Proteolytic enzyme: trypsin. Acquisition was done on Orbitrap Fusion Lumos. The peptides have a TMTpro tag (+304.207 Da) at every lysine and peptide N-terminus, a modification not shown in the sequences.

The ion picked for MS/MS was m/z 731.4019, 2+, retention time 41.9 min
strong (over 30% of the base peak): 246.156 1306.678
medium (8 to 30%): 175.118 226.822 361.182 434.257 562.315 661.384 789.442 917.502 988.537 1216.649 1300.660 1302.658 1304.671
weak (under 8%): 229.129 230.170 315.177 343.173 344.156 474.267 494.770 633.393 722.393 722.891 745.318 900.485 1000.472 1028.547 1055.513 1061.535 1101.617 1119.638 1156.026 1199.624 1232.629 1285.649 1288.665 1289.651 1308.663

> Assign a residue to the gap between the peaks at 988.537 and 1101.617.
That is a gap of 113.080, so it matches leucine or isoleucine (L/I) (residue mass 113.084).

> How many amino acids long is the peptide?
It has 10 residues.

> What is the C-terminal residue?
Residue: arginine (R).

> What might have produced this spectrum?
EQVQQALN[+0.9840]AR
Confidence: 0.99

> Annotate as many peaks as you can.
175.12 is y(1)+, 229.13 is y(2)-NH3+, 246.16 is y(2)+, 343.17 is y(3)-H2O+, 344.16 is y(3)-NH3+, 361.18 is y(3)+, 434.26 is b(1)+, 474.27 is y(4)+, 562.32 is b(2)+, 633.39 is a(3)+, 661.38 is b(3)+, 722.39 is precursor-H2O++, 722.89 is precursor-NH3++, 789.44 is b(4)+, 900.49 is y(8)+, 917.50 is b(5)+, 988.54 is b(6)+, 1028.55 is y(9)+, 1101.62 is b(7)+, 1199.62 is b(8)-NH3+, 1216.65 is b(8)+